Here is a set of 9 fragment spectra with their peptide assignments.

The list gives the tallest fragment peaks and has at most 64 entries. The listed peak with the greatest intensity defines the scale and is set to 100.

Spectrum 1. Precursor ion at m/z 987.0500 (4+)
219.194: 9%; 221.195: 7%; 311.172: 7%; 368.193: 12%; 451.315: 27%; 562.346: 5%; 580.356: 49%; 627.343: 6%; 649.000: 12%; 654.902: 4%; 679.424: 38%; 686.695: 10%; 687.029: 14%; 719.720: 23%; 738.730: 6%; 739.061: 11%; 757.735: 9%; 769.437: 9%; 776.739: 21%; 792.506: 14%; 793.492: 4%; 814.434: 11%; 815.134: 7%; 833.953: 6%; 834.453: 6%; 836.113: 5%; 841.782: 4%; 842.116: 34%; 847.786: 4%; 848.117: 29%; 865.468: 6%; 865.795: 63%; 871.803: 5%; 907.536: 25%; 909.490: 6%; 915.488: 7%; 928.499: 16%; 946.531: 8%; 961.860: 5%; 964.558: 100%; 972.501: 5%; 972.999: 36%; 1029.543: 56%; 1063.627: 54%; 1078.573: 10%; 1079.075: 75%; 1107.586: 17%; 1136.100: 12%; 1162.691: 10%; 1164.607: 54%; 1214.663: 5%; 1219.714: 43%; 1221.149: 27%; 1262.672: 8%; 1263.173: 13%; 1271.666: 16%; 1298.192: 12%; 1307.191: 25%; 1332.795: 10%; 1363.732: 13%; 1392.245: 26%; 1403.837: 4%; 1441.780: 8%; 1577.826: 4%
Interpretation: [iTRAQ8plex]-SK[iTRAQ8plex]IEEINDEYDLVGGGLTALGVVGDLVEK[iTRAQ8plex], probability 0.99
Identified fragments: 451.315 = y1, 562.346 = y2-H2O, 580.356 = y2, 654.902 = b6 2+, 679.424 = y3, 769.437 = b8 2+, 792.506 = y4, 833.953 = b9 2+, 834.453 = b9 2+ isotope, 907.536 = y5, 915.488 = b10 2+, 964.558 = y6, 972.999 = b11 2+, 1029.543 = b12 2+, 1063.627 = y7, 1079.075 = b13 2+, 1107.586 = b14 2+, 1136.100 = b15 2+, 1162.691 = y8, 1164.607 = b16 2+, 1219.714 = y9, 1221.149 = b17 2+, 1262.672 = b18-H2O 2+, 1263.173 = b18-NH3 2+, 1271.666 = b18 2+, 1298.192 = b19-H2O 2+, 1307.191 = b19 2+, 1332.795 = y10, 1363.732 = b20 2+, 1392.245 = b21 2+, 1403.837 = y11, 1441.780 = b22 2+

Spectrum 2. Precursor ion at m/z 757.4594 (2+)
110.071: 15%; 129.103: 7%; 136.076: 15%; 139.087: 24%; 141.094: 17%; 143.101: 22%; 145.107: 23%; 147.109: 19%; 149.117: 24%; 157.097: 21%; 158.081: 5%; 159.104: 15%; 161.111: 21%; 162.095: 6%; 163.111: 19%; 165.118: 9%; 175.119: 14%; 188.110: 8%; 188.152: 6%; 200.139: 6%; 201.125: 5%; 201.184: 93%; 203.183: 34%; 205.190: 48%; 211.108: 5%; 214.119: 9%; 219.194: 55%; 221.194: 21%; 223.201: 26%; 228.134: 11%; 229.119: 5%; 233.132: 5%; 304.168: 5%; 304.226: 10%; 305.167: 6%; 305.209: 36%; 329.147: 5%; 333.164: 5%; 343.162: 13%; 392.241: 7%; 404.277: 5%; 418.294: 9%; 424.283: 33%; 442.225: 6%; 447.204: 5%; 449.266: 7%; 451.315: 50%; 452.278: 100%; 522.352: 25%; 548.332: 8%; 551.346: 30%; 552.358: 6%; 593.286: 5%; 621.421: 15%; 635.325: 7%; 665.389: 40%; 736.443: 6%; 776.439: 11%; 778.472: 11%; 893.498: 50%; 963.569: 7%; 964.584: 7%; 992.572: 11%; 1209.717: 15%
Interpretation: [iTRAQ8plex]-FVNLDVAK[iTRAQ8plex], probability 0.99
Identified fragments: 305.209 = tag ion, 343.162 = internal NLD, 424.283 = a1, 442.225 = internal VNLD, 451.315 = y1, 452.278 = b1, 522.352 = y2, 551.346 = b2, 621.421 = y3, 665.389 = b3, 736.443 = y4, 778.472 = b4, 893.498 = b5, 963.569 = y6, 992.572 = b6

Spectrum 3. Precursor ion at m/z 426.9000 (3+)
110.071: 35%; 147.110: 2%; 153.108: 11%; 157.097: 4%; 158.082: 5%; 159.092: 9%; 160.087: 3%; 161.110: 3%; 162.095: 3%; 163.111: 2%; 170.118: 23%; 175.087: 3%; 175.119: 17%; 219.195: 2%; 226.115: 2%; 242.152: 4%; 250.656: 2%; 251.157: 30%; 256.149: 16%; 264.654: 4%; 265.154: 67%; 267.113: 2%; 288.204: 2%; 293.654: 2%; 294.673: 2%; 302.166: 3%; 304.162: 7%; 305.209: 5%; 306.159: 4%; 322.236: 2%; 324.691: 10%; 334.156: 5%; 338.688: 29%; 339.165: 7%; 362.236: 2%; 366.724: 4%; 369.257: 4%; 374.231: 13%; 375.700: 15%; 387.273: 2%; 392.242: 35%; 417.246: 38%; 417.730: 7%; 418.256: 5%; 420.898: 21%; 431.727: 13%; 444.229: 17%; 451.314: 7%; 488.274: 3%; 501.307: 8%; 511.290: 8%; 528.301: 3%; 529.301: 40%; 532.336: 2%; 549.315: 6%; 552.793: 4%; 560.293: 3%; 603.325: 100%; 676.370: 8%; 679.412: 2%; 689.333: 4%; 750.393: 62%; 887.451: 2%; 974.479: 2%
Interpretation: [iTRAQ8plex]-SHFWIER, probability 0.99
Identified fragments: 110.071 = imm(H), 159.092 = imm(W), 175.119 = y1, 256.149 = b2-H2O 2+, 265.154 = b2 2+, 293.654 = y4-NH3 2+, 302.166 = y4 2+, 304.162 = y2, 306.159 = internal FW-CO, 334.156 = internal FW, 338.688 = b3 2+, 375.700 = y5 2+, 392.242 = b1, 417.246 = y3, 420.898 = precursor-H2O 3+, 431.727 = b4 2+, 444.229 = y6 2+, 488.274 = b5 2+, 501.307 = a2, 511.290 = b2-H2O, 529.301 = b2, 552.793 = b6 2+, 603.325 = y4, 676.370 = b3, 750.393 = y5, 887.451 = y6

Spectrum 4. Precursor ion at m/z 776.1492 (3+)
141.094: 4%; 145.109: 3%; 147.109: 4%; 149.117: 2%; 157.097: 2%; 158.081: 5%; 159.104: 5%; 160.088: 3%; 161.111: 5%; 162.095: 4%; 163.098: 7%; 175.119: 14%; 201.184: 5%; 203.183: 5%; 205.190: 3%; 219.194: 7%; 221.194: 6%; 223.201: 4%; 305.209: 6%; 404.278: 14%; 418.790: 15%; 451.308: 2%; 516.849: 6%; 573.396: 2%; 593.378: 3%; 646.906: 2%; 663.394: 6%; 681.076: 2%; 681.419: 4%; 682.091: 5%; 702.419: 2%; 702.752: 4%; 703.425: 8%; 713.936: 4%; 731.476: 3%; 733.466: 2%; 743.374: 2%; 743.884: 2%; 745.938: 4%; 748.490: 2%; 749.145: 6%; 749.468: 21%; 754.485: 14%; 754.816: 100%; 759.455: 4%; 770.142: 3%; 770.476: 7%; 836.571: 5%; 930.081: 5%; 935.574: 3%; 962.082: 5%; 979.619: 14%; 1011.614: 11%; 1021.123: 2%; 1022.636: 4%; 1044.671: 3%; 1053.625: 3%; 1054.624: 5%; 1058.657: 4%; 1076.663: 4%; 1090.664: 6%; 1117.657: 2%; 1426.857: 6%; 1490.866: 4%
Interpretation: [iTRAQ8plex]-VK[iTRAQ8plex]PVLM[Oxidation]VNK[iTRAQ8plex]VDR, probability 0.99
Identified fragments: 175.119 = y1, 305.209 = tag ion, 404.278 = b1, 418.790 = b2 2+, 516.849 = b4 2+, 573.396 = b5 2+, 646.906 = b6 2+, 713.936 = y10-CH4SO 2+, 745.938 = y10 2+, 754.816 = precursor-CH4SO 3+, 770.142 = precursor-H2O 3+, 770.476 = precursor-NH3 3+, 836.571 = b2, 930.081 = y11-CH4SO 2+, 935.574 = y5, 962.082 = y11 2+, 1076.663 = b11 2+, 1117.657 = y7-CH4SO, 1426.857 = y10-CH4SO, 1490.866 = y10

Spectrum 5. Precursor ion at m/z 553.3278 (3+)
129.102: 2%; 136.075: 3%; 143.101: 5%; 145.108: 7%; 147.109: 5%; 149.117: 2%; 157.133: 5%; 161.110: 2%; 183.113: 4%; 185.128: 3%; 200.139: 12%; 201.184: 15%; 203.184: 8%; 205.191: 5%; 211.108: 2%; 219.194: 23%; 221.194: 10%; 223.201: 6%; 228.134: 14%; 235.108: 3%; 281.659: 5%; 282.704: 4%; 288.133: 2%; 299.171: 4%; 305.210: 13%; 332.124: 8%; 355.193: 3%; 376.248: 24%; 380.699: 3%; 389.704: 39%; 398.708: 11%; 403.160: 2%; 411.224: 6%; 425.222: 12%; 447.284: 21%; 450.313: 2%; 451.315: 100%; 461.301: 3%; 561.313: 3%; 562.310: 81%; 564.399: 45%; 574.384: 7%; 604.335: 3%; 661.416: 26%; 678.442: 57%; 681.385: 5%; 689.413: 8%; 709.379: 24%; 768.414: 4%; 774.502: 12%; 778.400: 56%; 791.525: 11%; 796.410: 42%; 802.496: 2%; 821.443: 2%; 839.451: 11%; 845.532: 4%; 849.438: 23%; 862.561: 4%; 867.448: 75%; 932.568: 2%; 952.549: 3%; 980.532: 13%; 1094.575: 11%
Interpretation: [iTRAQ8plex]-AADFSALNLK[iTRAQ8plex], probability 0.99
Identified fragments: 157.133 = internal AL-CO, 185.128 = internal AL, 200.139 = internal LN-CO, 228.134 = internal LN, 235.108 = internal FS, 282.704 = y2 2+, 299.171 = internal ALN, 305.210 = tag ion, 376.248 = b1, 447.284 = b2, 451.315 = y1, 562.310 = b3, 564.399 = y2, 661.416 = y3-NH3, 678.442 = y3, 681.385 = a4, 709.379 = b4, 768.414 = a5, 774.502 = y4-NH3, 778.400 = b5-H2O, 791.525 = y4, 796.410 = b5, 839.451 = a6, 845.532 = y5-NH3, 849.438 = b6-H2O, 862.561 = y5, 867.448 = b6, 932.568 = y6-NH3, 980.532 = b7, 1094.575 = b8

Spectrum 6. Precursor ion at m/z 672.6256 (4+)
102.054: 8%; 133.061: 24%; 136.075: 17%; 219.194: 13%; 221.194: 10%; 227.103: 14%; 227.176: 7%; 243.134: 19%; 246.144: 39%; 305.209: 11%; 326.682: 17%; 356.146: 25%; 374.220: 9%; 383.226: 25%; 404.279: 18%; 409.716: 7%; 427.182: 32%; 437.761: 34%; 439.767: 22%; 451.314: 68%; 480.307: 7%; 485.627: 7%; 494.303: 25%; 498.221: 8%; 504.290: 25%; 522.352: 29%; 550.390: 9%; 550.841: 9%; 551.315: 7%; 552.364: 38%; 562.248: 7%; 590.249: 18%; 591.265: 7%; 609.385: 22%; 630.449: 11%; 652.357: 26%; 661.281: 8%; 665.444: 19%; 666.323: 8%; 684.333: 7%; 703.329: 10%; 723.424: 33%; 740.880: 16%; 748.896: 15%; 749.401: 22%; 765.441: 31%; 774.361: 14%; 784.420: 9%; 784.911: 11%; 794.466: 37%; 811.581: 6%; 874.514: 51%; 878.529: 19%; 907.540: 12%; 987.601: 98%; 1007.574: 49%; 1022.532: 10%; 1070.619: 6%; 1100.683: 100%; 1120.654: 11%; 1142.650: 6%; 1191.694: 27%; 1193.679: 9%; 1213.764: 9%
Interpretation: [iTRAQ8plex]-VM[Oxidation]TLLEIAPEEAYIANSAK[iTRAQ8plex], probability 0.99
Identified fragments: 102.054 = imm(E), 136.075 = imm(Y), 305.209 = tag ion, 356.146 = internal PEE, 404.279 = b1, 427.182 = internal APEE, 451.314 = y1, 522.352 = y2, 551.315 = b2, 609.385 = y3, 652.357 = b3, 703.329 = internal PEEAYI, 723.424 = y4, 748.896 = y11 2+, 749.401 = y11 2+ isotope, 765.441 = b4, 784.420 = y12 2+, 794.466 = y5, 878.529 = b5, 907.540 = y6, 1007.574 = b6, 1070.619 = y7, 1120.654 = b7, 1191.694 = b8

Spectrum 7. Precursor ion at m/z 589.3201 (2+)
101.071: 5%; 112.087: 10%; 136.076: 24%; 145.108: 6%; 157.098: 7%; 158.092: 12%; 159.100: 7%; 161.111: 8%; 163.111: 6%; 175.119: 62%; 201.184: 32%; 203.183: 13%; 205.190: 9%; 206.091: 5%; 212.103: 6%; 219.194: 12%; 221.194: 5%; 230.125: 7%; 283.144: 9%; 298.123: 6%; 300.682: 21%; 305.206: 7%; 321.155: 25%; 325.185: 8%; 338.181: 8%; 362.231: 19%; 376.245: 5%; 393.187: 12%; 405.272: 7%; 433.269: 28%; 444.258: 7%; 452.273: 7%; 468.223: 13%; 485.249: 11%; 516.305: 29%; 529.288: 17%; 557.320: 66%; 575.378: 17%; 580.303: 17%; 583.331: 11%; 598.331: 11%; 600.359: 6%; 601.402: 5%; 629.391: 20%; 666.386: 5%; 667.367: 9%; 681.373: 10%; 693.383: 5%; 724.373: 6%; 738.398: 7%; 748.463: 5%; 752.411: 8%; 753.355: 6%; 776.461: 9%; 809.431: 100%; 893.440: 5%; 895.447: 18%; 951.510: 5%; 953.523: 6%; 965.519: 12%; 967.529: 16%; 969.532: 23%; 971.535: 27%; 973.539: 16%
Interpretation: [iTRAQ8plex]-GAM[Oxidation]IFYR, probability 0.99
Identified fragments: 112.087 = imm(R-NH3), 136.076 = imm(Y), 158.092 = y1-NH3, 175.119 = y1, 321.155 = y2-NH3, 338.181 = y2, 362.231 = b1, 405.272 = a2, 433.269 = b2, 468.223 = y3-NH3, 485.249 = y3, 516.305 = b3-CH4SO, 557.320 = precursor-CH4SO 2+, 580.303 = b3, 598.331 = y4, 629.391 = b4-CH4SO, 681.373 = y5-CH4SO, 693.383 = b4, 776.461 = b5-CH4SO

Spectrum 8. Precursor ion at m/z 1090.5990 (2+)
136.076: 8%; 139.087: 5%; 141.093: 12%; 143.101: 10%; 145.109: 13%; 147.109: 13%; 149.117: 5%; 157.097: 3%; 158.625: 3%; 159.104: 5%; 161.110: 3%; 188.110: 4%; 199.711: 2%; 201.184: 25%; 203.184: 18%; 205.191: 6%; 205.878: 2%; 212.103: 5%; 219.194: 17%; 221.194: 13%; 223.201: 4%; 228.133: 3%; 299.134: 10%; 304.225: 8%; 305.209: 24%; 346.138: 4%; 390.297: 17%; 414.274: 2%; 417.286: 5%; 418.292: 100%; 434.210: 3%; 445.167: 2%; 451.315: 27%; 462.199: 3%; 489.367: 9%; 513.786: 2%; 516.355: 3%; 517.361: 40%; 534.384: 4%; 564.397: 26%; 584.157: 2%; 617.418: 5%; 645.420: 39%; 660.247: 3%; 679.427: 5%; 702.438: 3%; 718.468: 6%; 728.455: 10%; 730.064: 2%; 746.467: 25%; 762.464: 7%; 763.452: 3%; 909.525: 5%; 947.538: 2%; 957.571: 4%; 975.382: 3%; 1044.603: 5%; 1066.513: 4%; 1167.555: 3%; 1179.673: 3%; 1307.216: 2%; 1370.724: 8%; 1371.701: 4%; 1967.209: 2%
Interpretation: [iTRAQ8plex]-LVQTPNSYFM[Oxidation]DIK[iTRAQ8plex], probability 0.99
Identified fragments: 136.076 = imm(Y), 212.103 = internal PN, 228.133 = internal VQ, 299.134 = internal PNS, 305.209 = tag ion, 390.297 = a1, 418.292 = b1, 451.315 = y1, 462.199 = internal PNSY, 489.367 = a2, 517.361 = b2, 564.397 = y2, 617.418 = a3, 645.420 = b3, 679.427 = y3, 718.468 = a4, 728.455 = b4-H2O, 746.467 = b4, 762.464 = y4-CH4SO, 909.525 = y5-CH4SO, 957.571 = b6, 1044.603 = b7, 1370.724 = y9-CH4SO

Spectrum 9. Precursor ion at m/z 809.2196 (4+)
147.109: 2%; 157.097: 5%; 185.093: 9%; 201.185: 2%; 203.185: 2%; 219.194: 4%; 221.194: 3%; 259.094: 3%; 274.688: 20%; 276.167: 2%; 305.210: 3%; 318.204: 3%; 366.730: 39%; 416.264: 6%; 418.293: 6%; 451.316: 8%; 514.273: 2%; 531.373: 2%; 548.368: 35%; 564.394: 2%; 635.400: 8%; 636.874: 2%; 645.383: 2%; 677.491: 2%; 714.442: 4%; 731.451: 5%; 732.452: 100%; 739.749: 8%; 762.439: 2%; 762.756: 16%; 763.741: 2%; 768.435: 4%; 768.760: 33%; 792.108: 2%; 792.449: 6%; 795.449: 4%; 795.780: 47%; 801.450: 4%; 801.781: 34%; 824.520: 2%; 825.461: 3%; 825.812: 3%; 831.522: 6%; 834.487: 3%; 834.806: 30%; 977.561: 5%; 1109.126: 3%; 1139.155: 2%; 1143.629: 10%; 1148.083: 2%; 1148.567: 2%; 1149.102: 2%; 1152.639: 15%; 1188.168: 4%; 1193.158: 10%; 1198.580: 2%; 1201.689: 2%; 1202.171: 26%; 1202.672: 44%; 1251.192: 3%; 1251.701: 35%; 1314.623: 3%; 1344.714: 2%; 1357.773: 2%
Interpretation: [iTRAQ8plex]-IK[iTRAQ8plex]EEYPDRILSTYSVVPSPK[iTRAQ8plex], probability 0.90
Identified fragments: 157.097 = internal PS-CO, 185.093 = internal PS, 274.688 = y2 2+, 305.210 = tag ion, 318.204 = y3 2+, 366.730 = y4 2+, 416.264 = y5 2+, 418.293 = b1, 451.316 = y1, 548.368 = y2, 635.400 = y3, 714.442 = y4-H2O, 732.452 = y4, 739.749 = b13 3+, 768.760 = b14 3+, 801.781 = b15 3+, 831.522 = y5, 834.806 = b16 3+, 1109.126 = b13 2+, 1143.629 = b14-H2O 2+, 1152.639 = b14 2+, 1193.158 = b15-H2O 2+, 1202.171 = b15 2+, 1202.672 = b15 2+ isotope, 1251.701 = b16 2+

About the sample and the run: The sample material stems from Phaeodactylum tricornutum. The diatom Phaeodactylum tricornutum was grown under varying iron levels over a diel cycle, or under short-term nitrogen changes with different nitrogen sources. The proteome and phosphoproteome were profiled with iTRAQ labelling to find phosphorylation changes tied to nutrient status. Enzyme: trypsin. Measured on LTQ Orbitrap Velos.